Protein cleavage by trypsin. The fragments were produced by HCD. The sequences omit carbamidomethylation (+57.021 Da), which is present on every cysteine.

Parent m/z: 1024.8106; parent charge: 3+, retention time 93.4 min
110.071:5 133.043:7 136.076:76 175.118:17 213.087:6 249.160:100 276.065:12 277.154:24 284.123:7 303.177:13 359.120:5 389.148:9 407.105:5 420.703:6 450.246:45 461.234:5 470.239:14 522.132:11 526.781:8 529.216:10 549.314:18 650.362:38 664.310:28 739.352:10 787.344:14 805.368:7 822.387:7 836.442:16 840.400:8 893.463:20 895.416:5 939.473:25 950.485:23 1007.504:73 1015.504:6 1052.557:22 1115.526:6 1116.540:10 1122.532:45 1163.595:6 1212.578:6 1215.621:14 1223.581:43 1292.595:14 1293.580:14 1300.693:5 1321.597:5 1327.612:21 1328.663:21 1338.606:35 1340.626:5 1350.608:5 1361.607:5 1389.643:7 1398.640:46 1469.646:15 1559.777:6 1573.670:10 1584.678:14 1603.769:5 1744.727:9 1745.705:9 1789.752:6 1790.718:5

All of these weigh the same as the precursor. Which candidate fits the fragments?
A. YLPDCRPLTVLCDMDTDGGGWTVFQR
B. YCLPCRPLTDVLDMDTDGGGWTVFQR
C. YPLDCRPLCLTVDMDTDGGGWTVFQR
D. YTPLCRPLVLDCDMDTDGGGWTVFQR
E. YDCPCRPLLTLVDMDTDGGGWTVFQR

Candidate A. Per candidate, the matched b and y ions number 23 for A, 15 for B, 20 for C, 16 for D and 16 for E.

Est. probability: 99%
Annotation: 133.04 = imm. C(cam), 136.08 = imm. Y, 175.12 = y1, 213.09 = internal PD, 249.16 = a2, 276.07 = internal DC, 277.15 = b2, 303.18 = y2, 389.15 = internal LCD, 407.11 = internal CDM, 450.25 = y3, 522.13 = internal CDMD, 529.22 = internal PDCR, 549.31 = y4, 650.36 = y5, 739.35 = internal PDCRPL, 805.37 = b6, 836.44 = y6, 893.46 = y7, 950.49 = y8, 1007.50 = y9, 1015.50 = b8, 1116.54 = b9, 1122.53 = y10, 1212.58 = y21^2, 1215.62 = b10, 1223.58 = y11, 1292.60 = y22^2, 1338.61 = y12, 1398.64 = y24^2, 1469.65 = y13, 1584.68 = y14, 1603.77 = b13